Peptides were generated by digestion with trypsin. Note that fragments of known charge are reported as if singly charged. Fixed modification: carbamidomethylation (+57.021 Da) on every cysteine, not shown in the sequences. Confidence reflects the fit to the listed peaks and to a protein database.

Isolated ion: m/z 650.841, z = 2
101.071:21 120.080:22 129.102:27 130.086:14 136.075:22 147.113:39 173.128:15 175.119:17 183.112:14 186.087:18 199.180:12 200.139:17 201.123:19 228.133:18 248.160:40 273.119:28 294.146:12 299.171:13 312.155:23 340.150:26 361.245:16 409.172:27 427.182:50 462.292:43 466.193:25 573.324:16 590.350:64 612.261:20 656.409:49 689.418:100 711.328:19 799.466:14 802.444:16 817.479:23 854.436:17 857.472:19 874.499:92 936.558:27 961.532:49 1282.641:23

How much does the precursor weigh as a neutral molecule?
Applying (m/z − 1.00728) × 2 yields 1299.667 Da.

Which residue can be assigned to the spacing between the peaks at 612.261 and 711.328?
Spacing 99.067 -> valine (V), residue mass 99.068.

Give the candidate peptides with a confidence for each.
- [Gln->pyro-Glu]-QDLSGQVQTLTK (0.99)

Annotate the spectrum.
{"y1": 147.113, "y2": 248.160, "y3": 361.245, "y4": 462.292, "y5": 590.350, "y6": 689.418, "y7": 817.479, "y8": 874.499, "y9": 961.532, "b3": 340.150, "b4": 427.182, "b6": 612.261, "b7": 711.328, "y1-H2O": 129.102, "y1-NH3": 130.086, "y5-NH3": 573.324, "y7-H2O": 799.466, "y8-NH3": 857.472, "b4-H2O": 409.172, "b5-H2O": 466.193, "a3": 312.155, "internal LS-CO": 173.128, "internal LS-H2O": 183.112, "internal GQ": 186.087, "internal QV-CO": 200.139, "internal LS": 201.123, "internal QV": 228.133, "internal SGQ": 273.119, "Imm-Q": 101.071}

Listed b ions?
b3, b4, b6 and b7.

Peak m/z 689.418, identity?
Identity of m/z 689.418: y6 - the last 6 residues (VQTLTK), charge 1+.